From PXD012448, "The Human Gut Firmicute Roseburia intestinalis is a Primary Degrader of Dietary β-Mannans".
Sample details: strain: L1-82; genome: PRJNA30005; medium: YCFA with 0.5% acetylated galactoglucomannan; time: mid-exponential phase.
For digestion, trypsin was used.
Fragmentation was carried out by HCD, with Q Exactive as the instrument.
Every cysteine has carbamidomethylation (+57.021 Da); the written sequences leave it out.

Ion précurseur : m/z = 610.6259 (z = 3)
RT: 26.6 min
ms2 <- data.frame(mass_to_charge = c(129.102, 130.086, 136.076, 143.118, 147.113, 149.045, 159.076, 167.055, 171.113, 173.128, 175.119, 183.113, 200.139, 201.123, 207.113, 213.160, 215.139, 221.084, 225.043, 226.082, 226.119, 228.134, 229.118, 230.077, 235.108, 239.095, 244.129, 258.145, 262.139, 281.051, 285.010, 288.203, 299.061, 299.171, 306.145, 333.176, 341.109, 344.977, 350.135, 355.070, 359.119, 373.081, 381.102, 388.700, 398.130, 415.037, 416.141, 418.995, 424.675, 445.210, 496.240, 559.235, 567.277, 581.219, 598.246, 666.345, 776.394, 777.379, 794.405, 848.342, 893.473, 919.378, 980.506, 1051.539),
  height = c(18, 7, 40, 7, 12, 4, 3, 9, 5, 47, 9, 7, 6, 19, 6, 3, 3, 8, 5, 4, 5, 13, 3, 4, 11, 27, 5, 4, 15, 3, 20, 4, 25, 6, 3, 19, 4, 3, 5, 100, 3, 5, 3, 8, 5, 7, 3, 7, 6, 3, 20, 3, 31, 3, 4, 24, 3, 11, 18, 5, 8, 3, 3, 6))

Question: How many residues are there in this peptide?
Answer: A total of 17 residues.

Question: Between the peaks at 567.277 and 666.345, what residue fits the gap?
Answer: They sit 99.068 apart, and that matches valine (V) (residue mass 99.068).

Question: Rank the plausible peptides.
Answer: TVENDGYSAVQVAYADK
Match confidence: 99%
Competing matches: none close

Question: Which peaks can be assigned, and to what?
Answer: 129.10 [y1-H2O], 130.09 [y1-NH3], 136.08 [immonium Y], 143.12 [int(AV-CO)], 147.11 [y1], 159.08 [int(SA)], 171.11 [int(AV)], 173.13 [a2], 183.11 [b2-H2O], 200.14 [int(VQ-CO)], 201.12 [b2], 207.11 [int(AY-CO)], 228.13 [int(VQ)], 229.12 [int(VE)], 230.08 [int(ND)], 235.11 [int(AY)], 244.13 [y2-H2O], 258.15 [int(SAV)], 262.14 [y2], 299.17 [int(AVQ)], 306.15 [int(AYA)], 333.18 [y3], 341.11 [int(END-H2O)], 350.14 [int(YAD)], 359.12 [int(END)], 388.70 [y7-H2O^2], 416.14 [int(ENDG)], 496.24 [y4], 559.24 [b5], 567.28 [y5], 598.25 [b6-H2O], 666.35 [y6], 776.39 [y7-H2O], 777.38 [y7-NH3], 794.41 [y7], 848.34 [b8-H2O], 893.47 [y8], 919.38 [b9-H2O], 1051.54 [y10]

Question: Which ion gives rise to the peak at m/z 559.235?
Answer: m/z 559.235 represents b5, namely the first 5 residues (TVEND), charge 1+.

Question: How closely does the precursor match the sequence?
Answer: The deviation from the calculated m/z of 610.6233 is +4.3 ppm.